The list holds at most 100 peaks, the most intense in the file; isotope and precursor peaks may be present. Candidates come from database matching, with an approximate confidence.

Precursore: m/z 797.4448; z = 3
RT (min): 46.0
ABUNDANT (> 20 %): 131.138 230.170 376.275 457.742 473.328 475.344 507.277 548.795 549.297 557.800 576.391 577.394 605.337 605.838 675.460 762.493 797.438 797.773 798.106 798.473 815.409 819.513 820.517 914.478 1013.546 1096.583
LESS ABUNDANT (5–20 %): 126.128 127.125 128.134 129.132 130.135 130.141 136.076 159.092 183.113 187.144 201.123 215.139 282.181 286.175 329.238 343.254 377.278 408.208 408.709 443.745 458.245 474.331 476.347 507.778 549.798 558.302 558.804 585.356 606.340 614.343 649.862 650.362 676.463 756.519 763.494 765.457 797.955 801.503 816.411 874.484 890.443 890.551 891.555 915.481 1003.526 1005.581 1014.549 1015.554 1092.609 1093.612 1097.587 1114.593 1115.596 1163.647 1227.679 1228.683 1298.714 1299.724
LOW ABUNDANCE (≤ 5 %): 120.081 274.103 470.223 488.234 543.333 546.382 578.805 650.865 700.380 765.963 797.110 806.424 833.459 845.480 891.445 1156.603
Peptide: [TMT6plex]-GLGQDDVVTLASDAGSVTVK[TMT6plex] 0.99
Elemental formula: C97[13C]8H178N24[15N]2O36 | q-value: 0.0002
Ion assignments:
  126.128 reporter ion
  127.125 reporter ion
  128.134 reporter ion
  129.132 reporter ion
  130.135 reporter ion
  130.141 reporter ion
  131.138 reporter ion
  183.113 int. VT-H2O
  187.144 int. TL-CO
  201.123 int. VT
  215.139 int. TL
  230.170 tag ion
  274.103 int. ASD
  286.175 int. TLA
  376.275 y1
  377.278 y1 13C
  475.344 y2
  476.347 y2 13C
  576.391 y3
  577.394 y3 13C
  585.356 b4
  675.460 y4
  676.463 y4 13C
  700.380 b5
  762.493 y5
  763.494 y5 13C
  797.438 precursor+++
  797.773 precursor+++ 13C
  798.106 precursor+++ 13C2
  801.503 y6-H2O
  815.409 b6
  816.411 b6 13C
  819.513 y6
  820.517 y6 13C
  890.551 y7
  891.555 y7 13C
  914.478 b7
  915.481 b7 13C
  1005.581 y8
  1013.546 b8
  1014.549 b8 13C
  1015.554 b8 13C2
  1092.609 y9
  1093.612 y9 13C
  1096.583 b9-H2O
  1097.587 b9-H2O 13C
  1114.593 b9
  1115.596 b9 13C
  1163.647 y10
  1227.679 b10
  1228.683 b10 13C
  1298.714 b11
  1299.724 b11 13C

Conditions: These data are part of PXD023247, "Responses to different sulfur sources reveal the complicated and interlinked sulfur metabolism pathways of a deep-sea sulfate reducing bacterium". Material from Oceanidesulfovibrio marinus was analysed. The peptides come from proteins digested with trypsin. Acquisition: HCD on Q Exactive Plus.